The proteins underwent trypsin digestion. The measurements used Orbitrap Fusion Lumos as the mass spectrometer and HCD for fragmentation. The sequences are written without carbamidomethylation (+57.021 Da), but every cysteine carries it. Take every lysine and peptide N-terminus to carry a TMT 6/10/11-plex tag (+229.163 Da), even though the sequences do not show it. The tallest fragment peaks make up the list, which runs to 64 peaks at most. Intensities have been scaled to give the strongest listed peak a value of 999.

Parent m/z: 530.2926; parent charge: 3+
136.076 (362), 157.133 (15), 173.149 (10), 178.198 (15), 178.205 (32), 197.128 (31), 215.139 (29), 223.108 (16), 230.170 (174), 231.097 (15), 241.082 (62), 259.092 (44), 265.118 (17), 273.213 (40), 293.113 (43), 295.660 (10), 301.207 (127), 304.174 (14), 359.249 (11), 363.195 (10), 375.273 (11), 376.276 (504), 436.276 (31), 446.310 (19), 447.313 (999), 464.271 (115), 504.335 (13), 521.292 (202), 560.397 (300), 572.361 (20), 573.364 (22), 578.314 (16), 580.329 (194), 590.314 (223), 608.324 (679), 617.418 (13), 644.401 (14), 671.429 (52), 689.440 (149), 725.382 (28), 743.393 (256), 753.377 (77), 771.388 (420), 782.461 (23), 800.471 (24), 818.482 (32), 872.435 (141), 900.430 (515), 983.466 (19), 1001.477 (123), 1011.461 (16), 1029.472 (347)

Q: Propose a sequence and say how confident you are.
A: AYGSYEELAK (99%)

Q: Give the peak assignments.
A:
immonium Y	136.076
cleaved tag	230.170
EE-CO internal	231.097
EE-H2O internal	241.082
EE internal	259.092
YE-CO internal	265.118
a1+	273.213
YE internal	293.113
b1+	301.207
y1-NH3+	359.249
y1+	376.276
a2+	436.276
y2+	447.313
b2+	464.271
b3+	521.292
y3+	560.397
a4+	580.329
b4-H2O+	590.314
b4+	608.324
y4-H2O+	671.429
y4+	689.440
a5+	743.393
b5-H2O+	753.377
b5+	771.388
y5-H2O+	800.471
y5+	818.482
a6+	872.435
b6+	900.430
a7+	1001.477
b7-H2O+	1011.461
b7+	1029.472

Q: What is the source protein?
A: Trans-1,2-dihydrobenzene-1,2-diol dehydrogenase (Dhdh, Q9DBB8), residues 54 to 63.

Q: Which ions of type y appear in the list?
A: y1, y2, y3, y4 and y5.

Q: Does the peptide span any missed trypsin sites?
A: None present.

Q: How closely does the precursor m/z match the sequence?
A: The theoretical m/z is 530.2923, which gives an error of +0.6 ppm.